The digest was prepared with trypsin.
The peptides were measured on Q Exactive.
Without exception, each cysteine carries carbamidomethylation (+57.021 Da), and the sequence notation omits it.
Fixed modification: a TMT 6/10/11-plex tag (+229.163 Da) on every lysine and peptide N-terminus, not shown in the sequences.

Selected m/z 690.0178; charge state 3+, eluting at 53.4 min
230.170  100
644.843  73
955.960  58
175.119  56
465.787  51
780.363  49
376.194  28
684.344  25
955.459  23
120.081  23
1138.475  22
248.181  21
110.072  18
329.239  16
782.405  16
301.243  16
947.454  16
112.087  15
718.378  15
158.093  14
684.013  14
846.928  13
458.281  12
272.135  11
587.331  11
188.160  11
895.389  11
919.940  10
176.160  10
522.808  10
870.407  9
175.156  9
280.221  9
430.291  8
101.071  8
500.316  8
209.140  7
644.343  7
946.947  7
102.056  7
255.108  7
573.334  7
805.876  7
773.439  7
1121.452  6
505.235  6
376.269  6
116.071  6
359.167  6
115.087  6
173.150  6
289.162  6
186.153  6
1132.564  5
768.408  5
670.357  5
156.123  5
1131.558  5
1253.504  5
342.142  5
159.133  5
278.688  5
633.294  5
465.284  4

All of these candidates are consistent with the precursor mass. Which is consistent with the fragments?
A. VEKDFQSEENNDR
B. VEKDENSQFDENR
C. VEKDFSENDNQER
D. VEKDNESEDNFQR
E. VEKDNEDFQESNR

Select E (VEKDNEDFQESNR). The number of matched b and y ions is 9 for A, 13 for B, 9 for C, 12 for D and 19 for E.

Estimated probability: 0.99
Peak identities: {"101.071": "immonium Q", "102.056": "immonium E", "112.087": "immonium R-NH3", "120.081": "immonium F", "158.093": "y1-NH3", "175.119": "y1", "230.170": "tag ion", "272.135": "y2-NH3", "289.162": "y2", "301.243": "a1", "329.239": "b1", "359.167": "y3-NH3", "376.194": "y3", "430.291": "a2", "458.281": "b2", "465.787": "b4(2+)", "505.235": "y4", "522.808": "b5(2+)", "587.331": "b6(2+)", "633.294": "y5", "644.843": "b7(2+)", "684.013": "precursor-H2O(3+)", "684.344": "precursor-NH3(3+)", "718.378": "b8(2+)", "780.363": "y6", "782.405": "b9(2+)", "846.928": "b10(2+)", "870.407": "y12(2+)", "895.389": "y7", "1121.452": "y9-NH3", "1138.475": "y9", "1253.504": "y10"}